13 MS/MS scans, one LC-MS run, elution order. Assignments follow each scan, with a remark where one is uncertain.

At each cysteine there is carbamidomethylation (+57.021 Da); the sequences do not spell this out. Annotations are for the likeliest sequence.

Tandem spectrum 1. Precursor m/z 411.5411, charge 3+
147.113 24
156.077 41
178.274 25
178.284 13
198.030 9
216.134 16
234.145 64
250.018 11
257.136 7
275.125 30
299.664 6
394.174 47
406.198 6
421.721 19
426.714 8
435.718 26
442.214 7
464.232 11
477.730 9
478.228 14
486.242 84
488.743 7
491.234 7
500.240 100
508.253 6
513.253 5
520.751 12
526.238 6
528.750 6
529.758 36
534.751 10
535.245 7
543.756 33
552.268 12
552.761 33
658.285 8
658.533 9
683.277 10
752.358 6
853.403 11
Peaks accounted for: 147.113: y1 +K, 234.145: y2 +S, 464.232: y4 +TE, 488.743: y9^2+, 257.136: b2 +[Carbamyl]-GR, 442.214: b4 +GQ, 299.664: b5^2+ +R, 435.718: b8^2+ +GNT, 500.240: b9^2+ +E, 543.756: b10^2+ +S, 216.134: y2-H2O, 752.358: b7-NH3, 853.403: b8-NH3, 426.714: b8-H2O^2+, 491.234: b9-H2O^2+, 534.751: b10-H2O^2+, 535.245: b10-NH3^2+
Peptide: [Carbamyl]-GRGQRGNTESK - favoured, 80%

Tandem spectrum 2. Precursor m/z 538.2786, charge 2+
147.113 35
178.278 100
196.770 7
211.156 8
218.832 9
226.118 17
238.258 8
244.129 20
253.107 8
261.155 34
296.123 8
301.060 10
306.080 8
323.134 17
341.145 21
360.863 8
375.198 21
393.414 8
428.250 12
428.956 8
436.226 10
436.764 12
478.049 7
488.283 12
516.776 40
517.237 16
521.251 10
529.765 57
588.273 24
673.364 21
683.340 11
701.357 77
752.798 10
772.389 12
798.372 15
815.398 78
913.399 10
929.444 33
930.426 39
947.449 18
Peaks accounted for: 147.113: y1 +K, 261.155: y2 +N, 375.198: y3 +N, 488.283: y4 +L, 517.237: b4, 588.273: b5 +A, 701.357: b6 +L, 815.398: b7 +N, 929.444: b8 +N, 244.129: y2-NH3, 683.340: b6-H2O, 798.372: b7-NH3, 673.364: a6, 529.765: p-NH3^2+
Peptide: [Carbamyl]-STREALNNK - favoured, 80%

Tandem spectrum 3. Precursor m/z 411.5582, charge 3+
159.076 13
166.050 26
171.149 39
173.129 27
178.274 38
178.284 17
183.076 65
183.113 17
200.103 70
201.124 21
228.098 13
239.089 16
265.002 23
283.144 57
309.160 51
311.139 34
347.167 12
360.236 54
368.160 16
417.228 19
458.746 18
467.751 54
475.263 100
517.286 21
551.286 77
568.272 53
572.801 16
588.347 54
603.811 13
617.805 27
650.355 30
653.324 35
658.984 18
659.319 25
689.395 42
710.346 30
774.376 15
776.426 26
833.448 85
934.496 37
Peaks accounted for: 360.236: y3 +GRK, 475.263: y4 +N[Deamidated], 588.347: y5 +L, 689.395: y6 +T, 776.426: y7 +S, 833.448: y8 +G, 417.228: y8^2+, 934.496: y9 +T, 467.751: y9^2+, 517.286: y10^2+ +V, 200.103: b2 +AQ, 458.746: y9-H2O^2+, 572.801: y11-NH3^2+, 183.076: b2-NH3, 159.076: internal TG, 173.129: internal VT-CO, 183.113: internal VT-H2O, 201.124: internal VT
Peptide: AQVTGSTLN[Deamidated]GRK - secure, 99%
Residues the ladder does not order: A1-Q2, G10-K12

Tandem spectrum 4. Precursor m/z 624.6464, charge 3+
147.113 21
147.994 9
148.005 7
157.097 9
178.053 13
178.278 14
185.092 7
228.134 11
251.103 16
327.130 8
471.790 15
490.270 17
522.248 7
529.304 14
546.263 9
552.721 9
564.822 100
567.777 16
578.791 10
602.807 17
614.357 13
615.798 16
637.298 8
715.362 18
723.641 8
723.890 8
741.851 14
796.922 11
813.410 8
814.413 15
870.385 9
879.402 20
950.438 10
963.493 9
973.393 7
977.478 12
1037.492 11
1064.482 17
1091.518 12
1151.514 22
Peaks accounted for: 147.113: y1 +K, 715.362: y6, 251.103: a2
Peptide: DYSHVRHFLPNDLEK with an M+2 precursor - uncertain, 55%

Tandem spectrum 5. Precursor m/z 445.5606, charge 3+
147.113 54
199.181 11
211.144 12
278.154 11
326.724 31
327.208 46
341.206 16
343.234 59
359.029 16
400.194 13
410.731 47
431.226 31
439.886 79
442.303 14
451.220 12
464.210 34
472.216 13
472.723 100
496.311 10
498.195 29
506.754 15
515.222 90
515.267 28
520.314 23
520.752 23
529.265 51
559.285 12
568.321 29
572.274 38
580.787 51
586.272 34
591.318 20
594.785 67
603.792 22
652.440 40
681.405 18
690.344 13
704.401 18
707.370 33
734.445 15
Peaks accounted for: 147.113: y1 +K, 278.154: y2 +M, 707.370: y5 +CRL, 410.731: y6^2+ +L, 400.194: b3 +[Carbamyl]-RAE, 515.222: b4 +D, 472.723: b7^2+ +LCR, 529.265: b8^2+ +L, 594.785: b9^2+ +M, 690.344: y5-NH3, 559.285: y9-H2O^2+, 498.195: b4-NH3, 464.210: b7-NH3^2+, 520.752: b8-NH3^2+, 586.272: b9-NH3^2+, 439.886: p-NH3^3+
Peptide: [Carbamyl]-RAEDLCRLMK - favoured, 80%

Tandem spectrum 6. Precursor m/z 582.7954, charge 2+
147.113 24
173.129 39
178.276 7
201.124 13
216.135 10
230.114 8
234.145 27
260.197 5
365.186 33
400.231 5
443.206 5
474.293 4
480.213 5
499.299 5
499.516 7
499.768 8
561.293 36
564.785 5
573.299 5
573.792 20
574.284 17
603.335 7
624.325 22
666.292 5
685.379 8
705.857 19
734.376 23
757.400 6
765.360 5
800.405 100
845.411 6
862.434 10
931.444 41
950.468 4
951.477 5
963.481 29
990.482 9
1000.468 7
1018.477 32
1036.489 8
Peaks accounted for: 147.113: y1 +K, 234.145: y2 +S, 365.186: y3 +M, 480.213: y4 +D, 666.292: y5 +W, 765.360: y6 +V, 400.231: b3 +[Carbamyl]-SIR, 499.299: b4 +V, 685.379: b5 +W, 800.405: b6 +D, 931.444: b7 +M, 1018.477: b8 +S, 1000.468: b8-H2O, 216.135: a2, 990.482: a8, 573.792: p-H2O^2+, 574.284: p-NH3^2+
Peptide: [Carbamyl]-SIRVWDMSK - favoured, 70%

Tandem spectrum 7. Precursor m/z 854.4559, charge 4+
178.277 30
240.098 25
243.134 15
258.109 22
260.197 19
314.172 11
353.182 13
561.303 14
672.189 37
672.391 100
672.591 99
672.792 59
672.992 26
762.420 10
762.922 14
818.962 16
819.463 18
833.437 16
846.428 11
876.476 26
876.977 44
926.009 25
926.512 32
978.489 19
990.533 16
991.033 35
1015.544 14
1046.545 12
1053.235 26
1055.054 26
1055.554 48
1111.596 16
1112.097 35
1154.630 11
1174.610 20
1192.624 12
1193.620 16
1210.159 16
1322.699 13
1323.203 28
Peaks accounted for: 260.197: y2 +LK, 561.303: y4 +WD, 1154.630: y9, 762.420: y13^2+, 818.962: y14^2+ +L, 876.476: y15^2+ +D, 926.009: y16^2+ +V, 990.533: y17^2+ +E, 1055.054: y18^2+ +E, 1111.596: y19^2+ +I, 1322.699: y23^2+, 258.109: b2 +EQ, 1192.624: b11, 1046.545: y18-NH3^2+, 240.098: b2-H2O, 353.182: b3-H2O, 978.489: b9-H2O, 1174.610: b11-H2O, 314.172: internal LEA, 762.922: y13^2+ iso1, 819.463: y14^2+ iso1, 876.977: y15^2+ iso1, 926.512: y16^2+ iso1, 991.033: y17^2+ iso1, 1055.554: y18^2+ iso1, 1112.097: y19^2+ iso1, 1193.620: b11 iso1, 1323.203: y23^2+ iso1
Peptide: EQLEAAKPEPVIEEVDLANLAPRKPDWDLK with an M+1 precursor - probable, 90%
Residues the ladder does not order: E1-Q2, L3-K7, P8-V11, A18-A21, P22-D26, W27-D28, L29-K30

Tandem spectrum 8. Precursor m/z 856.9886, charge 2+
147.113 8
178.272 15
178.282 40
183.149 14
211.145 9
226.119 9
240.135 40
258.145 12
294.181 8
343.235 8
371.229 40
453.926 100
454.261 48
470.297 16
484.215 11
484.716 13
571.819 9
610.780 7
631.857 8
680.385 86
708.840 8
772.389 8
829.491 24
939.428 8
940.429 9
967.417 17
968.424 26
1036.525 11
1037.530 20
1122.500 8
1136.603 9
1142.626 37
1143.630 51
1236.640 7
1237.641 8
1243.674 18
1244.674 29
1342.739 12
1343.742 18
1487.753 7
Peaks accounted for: 147.113: y1 +K, 1142.626: y10, 571.819: y10^2+, 1243.674: y11 +T, 1342.739: y12 +V, 258.145: b2 +[Carbamyl]-TL, 371.229: b3 +I, 470.297: b4 +V, 240.135: b2-H2O, 343.235: a3, 1143.630: y10 iso1, 1343.742: y12 iso1
Peptide: [Carbamyl]-TLIVTPGSLVNNWKK - uncertain, 40%

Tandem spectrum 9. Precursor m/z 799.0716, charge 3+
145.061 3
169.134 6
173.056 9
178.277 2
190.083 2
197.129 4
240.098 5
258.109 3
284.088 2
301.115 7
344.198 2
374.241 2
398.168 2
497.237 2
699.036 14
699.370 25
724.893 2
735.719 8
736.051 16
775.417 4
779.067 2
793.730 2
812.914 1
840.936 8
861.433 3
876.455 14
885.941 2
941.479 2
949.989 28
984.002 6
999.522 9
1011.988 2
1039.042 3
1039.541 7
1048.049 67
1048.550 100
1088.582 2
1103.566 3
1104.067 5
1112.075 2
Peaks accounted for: 374.241: y4, 724.893: y13^2+, 775.417: y14^2+ +T, 840.936: y15^2+ +M, 876.455: y16^2+ +A, 949.989: y17^2+ +F, 999.522: y18^2+ +V, 1048.049: y19^2+ +P, 699.036: y19^3+, 1112.075: y20^2+ +Q, 173.056: b1 +[Carbamyl]-E, 301.115: b2 +Q, 398.168: b3 +P, 497.237: b4 +V, 941.479: y17-NH3^2+, 1039.042: y19-H2O^2+, 1039.541: y19-NH3^2+, 1103.566: y20-NH3^2+, 284.088: b2-NH3, 145.061: a1, 169.134: internal PV-CO, 197.129: internal PV, 344.198: internal PVF, 699.370: y19^3+ iso1, 1048.550: y19^2+ iso1, 1104.067: y20-NH3^2+ iso1
Peptide: [Carbamyl]-EQPVFAMTGLRWGSFRDAGVK - uncertain, 40%

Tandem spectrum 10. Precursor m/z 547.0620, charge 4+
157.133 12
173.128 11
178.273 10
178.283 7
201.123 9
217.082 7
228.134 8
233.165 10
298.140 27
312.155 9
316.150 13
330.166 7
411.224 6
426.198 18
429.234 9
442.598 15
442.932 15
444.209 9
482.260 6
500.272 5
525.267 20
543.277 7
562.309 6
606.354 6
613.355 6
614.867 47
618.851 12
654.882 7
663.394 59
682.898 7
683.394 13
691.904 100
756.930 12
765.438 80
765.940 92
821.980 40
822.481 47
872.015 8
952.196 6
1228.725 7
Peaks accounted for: 1228.725: y10, 614.867: y10^2+, 663.394: y11^2+ +P, 442.598: y11^3+, 691.904: y12^2+ +G, 765.438: y13^2+ +F, 821.980: y14^2+ +L, 228.134: b2 +[Carbamyl]-AL, 444.209: b4 +DT, 543.277: b5 +V, 606.354: y10-NH3^2+, 654.882: y11-NH3^2+, 682.898: y12-H2O^2+, 683.394: y12-NH3^2+, 756.930: y13-NH3^2+, 426.198: b4-H2O, 525.267: b5-H2O, 173.128: internal TV-CO, 201.123: internal TV, 217.082: internal DT, 298.140: internal DTV-H2O, 312.155: internal LDT-H2O, 316.150: internal DTV, 330.166: internal LDT, 429.234: internal LDTV, 442.932: y11^3+ iso1, 765.940: y13^2+ iso1, 822.481: y14^2+ iso1
Peptide: [Carbamyl]-ALDTVLFGPPLLTRHNHLK - outside chance, 30%

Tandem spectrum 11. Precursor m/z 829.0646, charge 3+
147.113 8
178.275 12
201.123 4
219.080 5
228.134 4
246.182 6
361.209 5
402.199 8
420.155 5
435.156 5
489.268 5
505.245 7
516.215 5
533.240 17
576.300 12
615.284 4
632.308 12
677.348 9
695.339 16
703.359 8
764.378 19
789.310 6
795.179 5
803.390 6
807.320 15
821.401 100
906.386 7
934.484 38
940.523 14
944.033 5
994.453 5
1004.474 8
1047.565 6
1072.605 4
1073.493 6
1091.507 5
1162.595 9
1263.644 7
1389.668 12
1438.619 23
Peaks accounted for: 147.113: y1 +K, 246.182: y2 +V, 361.209: y3 +D, 489.268: y4 +Q, 576.300: y5 +S, 677.348: y6 +T, 764.378: y7 +S, 821.401: y8 +G, 934.484: y9 +L, 1047.565: y10 +I, 1162.595: y11 +D, 1263.644: y12 +T, 219.080: b2 +MS, 420.155: b4 +SN, 533.240: b5 +I, 632.308: b6 +V, 1004.474: b10, 1091.507: b11 +S, 1438.619: b14 +MTD, 803.390: y8-H2O, 402.199: y8-H2O^2+, 516.215: b5-NH3, 615.284: b6-NH3, 1073.493: b11-H2O, 505.245: a5, 201.123: internal IS, 228.134: internal NI, 435.156: internal SMTD
Peptide: MSSNIVSN[Deamidated]GISMTDILGSTSQDVK - probable, 95%
Residues the ladder does not order: M1-S2, S3-N4, S7-I10

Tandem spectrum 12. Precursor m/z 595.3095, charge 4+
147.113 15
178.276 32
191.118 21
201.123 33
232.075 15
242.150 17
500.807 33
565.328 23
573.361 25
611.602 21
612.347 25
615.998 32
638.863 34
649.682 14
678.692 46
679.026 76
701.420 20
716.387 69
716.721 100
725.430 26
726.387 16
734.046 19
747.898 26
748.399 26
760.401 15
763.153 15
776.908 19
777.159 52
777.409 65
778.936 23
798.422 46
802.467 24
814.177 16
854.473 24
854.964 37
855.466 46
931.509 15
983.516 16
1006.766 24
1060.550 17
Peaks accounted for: 147.113: y1 +K, 500.807: y8^2+, 565.328: y9^2+ +E, 638.863: y10^2+ +F, 747.898: y12^2+ +SM, 798.422: y13^2+ +T, 854.964: y14^2+ +L, 615.998: y15^3+ +H, 649.682: y16^3+ +T, 678.692: y17^3+ +S, 716.387: y18^3+ +L, 232.075: b2 +[Carbamyl]-GM, 679.026: y17^3+ iso1, 716.721: y18^3+ iso1, 748.399: y12^2+ iso1, 855.466: y14^2+ iso1
Peptide: [Carbamyl]-GMLSTHLTSMFEYLAPPRRK - favoured, 80%

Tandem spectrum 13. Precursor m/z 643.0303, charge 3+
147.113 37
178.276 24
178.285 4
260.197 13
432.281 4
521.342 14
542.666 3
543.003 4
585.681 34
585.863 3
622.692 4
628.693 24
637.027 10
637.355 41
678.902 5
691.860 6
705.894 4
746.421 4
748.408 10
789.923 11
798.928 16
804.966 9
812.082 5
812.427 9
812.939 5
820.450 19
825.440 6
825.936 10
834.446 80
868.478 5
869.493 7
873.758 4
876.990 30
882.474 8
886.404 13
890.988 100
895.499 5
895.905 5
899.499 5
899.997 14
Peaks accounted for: 147.113: y1 +K, 260.197: y2 +L, 432.281: y4 +TA, 521.342: y9^2+, 585.863: y10^2+ +E, 678.902: y11^2+ +W, 542.666: y13^3+ +RL, 585.681: y14^3+ +E, 886.404: b6, 691.860: b10^2+, 748.408: b11^2+ +L, 798.928: b12^2+ +T, 834.446: b13^2+ +A, 890.988: b14^2+ +L, 789.923: b12-H2O^2+, 825.440: b13-H2O^2+, 825.936: b13-NH3^2+, 882.474: b14-NH3^2+, 637.027: p-H2O^3+, 637.355: p-NH3^3+, 543.003: y13^3+ iso1
Peptide: [Carbamyl]-EERLWEVQRILTALK - uncertain, 55%

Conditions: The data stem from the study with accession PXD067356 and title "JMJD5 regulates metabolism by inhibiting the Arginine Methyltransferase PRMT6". Species in the dataset: Homo sapiens and Mus musculus. Sample conditions: genotype: JMJD5 wild type. The proteins underwent trypsin digestion. Which instrument and fragmentation? Orbitrap Fusion Lumos and HCD.